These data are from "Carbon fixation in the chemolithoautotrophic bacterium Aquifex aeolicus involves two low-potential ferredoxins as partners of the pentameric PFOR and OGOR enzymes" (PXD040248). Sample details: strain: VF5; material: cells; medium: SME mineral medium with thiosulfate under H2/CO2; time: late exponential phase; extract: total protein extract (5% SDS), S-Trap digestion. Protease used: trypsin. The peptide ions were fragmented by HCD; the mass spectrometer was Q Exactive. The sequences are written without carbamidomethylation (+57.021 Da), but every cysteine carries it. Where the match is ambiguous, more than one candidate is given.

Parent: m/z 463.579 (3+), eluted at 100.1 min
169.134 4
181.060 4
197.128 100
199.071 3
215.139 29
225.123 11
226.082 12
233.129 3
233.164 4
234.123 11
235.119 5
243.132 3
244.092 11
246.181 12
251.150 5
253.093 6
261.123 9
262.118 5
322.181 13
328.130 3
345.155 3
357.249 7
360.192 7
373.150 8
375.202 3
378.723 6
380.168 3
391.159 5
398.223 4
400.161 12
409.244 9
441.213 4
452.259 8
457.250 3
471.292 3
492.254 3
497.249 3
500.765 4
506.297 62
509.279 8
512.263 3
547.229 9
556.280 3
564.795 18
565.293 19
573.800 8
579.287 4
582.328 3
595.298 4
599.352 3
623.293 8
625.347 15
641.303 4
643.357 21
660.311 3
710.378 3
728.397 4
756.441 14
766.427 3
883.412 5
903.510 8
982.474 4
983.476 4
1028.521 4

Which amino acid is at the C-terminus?
Lysine, written K.

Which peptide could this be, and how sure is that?
EIENFLHPYVK (0.99)

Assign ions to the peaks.
506.297 = y4+ | 215.139 = a2+ | 643.357 = y5+ | 565.293 = y9-H2O++ iso1 | 564.795 = y9-H2O++ | 756.441 = y6+ | 322.181 = y5++ | 246.181 = y2+ | 226.082 = internal EN-H2O | 244.092 = internal EN | 225.123 = b2-H2O+ | 234.123 = internal NF-CO | 409.244 = y3+ | 261.123 = internal PY | 903.510 = y7+ | 452.259 = y7++ | 509.279 = y8++ | 373.150 = internal ENF-H2O | 573.800 = y9++ | 360.192 = internal PYV | 378.723 = y6++ | 251.150 = internal LH | 262.118 = internal NF | 235.119 = internal HP | 391.159 = internal ENF | 500.765 = y8-NH3++ | 512.263 = internal NFLH | 243.132 = b2+ | 233.129 = internal PY-CO | 375.202 = internal NFL | 497.249 = internal HPYV

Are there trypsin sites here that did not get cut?
No missed cleavages.

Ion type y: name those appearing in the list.
y2, y3, y4, y5, y6, y7, y8 and y9.